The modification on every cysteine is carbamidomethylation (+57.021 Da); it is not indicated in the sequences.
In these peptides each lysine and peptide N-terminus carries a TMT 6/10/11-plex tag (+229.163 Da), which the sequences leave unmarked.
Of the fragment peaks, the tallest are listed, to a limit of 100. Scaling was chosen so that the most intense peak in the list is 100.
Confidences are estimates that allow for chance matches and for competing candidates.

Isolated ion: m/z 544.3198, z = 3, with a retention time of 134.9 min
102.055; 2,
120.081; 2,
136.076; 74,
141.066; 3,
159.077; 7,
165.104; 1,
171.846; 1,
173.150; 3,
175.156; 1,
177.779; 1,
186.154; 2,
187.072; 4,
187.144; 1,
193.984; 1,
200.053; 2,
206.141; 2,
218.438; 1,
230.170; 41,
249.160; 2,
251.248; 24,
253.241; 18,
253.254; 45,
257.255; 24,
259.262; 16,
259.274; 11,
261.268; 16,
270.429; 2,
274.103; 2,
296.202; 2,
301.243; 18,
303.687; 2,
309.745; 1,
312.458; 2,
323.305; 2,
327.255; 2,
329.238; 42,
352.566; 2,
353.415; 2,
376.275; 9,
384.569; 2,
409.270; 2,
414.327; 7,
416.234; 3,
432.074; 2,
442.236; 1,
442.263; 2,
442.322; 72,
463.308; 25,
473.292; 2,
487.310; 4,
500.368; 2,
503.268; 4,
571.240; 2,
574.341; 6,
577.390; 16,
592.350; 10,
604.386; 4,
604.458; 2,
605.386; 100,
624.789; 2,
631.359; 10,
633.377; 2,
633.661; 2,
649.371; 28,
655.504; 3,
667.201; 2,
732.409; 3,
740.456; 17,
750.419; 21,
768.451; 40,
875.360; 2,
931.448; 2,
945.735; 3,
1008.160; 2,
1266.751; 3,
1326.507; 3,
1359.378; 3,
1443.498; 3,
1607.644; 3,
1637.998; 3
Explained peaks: 376.28 [y(1)], 463.31 [y(2)], 592.35 [y(3)], 649.37 [y(4)], 750.42 [y(5)], 329.24 [b(1)], 442.32 [b(2)], 605.39 [b(3)], 768.45 [b(4)], 574.34 [y(3)-H2O], 631.36 [y(4)-H2O], 732.41 [y(5)-H2O], 301.24 [a(1)], 414.33 [a(2)], 577.39 [a(3)], 740.46 [a(4)], 141.07 [internal TG-H2O], 159.08 [internal TG], 187.07 [internal GE], 274.10 [internal GES], 102.06 [immonium E], 136.08 [immonium Y], 230.17 [tag ion]
Matches: {"VIYYITGESK": "99%"}
Formula: C71[13C]8H125N13[15N]2O21
Monoisotopic mass: 1629.9384 Da
Explained intensity: 68%
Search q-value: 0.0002
Observed mass: 1629.938 Da
Order not shown by the fragments: none

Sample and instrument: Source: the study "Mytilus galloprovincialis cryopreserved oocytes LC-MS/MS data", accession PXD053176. Biological source: Mytilus galloprovincialis. The proteins were cleaved with trypsin. Spectra were acquired on LTQ Orbitrap Elite.